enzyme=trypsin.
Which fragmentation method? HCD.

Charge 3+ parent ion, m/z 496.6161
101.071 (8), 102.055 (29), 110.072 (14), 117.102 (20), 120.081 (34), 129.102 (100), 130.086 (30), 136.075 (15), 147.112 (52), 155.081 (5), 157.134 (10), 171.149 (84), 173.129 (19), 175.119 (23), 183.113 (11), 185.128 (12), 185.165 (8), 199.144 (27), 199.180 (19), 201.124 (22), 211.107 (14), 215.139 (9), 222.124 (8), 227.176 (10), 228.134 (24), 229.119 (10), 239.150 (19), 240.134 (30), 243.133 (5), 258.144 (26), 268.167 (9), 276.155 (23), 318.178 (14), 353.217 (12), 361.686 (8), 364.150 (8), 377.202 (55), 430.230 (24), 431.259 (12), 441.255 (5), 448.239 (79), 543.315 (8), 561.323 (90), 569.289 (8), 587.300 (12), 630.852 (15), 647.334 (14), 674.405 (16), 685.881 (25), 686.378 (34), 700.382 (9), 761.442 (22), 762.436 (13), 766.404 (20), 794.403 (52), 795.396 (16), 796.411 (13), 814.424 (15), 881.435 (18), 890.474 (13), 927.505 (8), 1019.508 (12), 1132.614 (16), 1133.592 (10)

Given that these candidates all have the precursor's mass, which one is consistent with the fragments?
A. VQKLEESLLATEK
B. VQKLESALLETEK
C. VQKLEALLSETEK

A
Match counts for b and y ions: 14 for A, 8 for B and 8 for C.

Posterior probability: 99%
Assigned peaks:
* 101.07 = immonium Q
* 102.06 = immonium E
* 129.10 = y1-H2O
* 130.09 = y1-NH3
* 147.11 = y1
* 157.13 = internal LA-CO
* 173.13 = internal SL-CO
* 183.11 = internal SL-H2O
* 185.13 = internal LA
* 199.18 = internal LL-CO
* 201.12 = internal SL
* 211.11 = b2-NH3
* 215.14 = internal LE-CO
* 227.18 = internal LL
* 228.13 = b2
* 243.13 = internal LE
* 258.14 = y2-H2O
* 276.16 = y2
* 377.20 = y3
* 430.23 = y4-H2O
* 448.24 = y4
* 543.32 = y5-H2O
* 561.32 = y5
* 630.85 = y11(2+)
* 674.41 = y6
* 685.88 = y12-H2O(2+)
* 686.38 = y12-NH3(2+)
* 761.44 = y7
* 796.41 = b7-H2O
* 814.42 = b7
* 890.47 = y8
* 927.51 = b8
* 1019.51 = y9
* 1132.61 = y10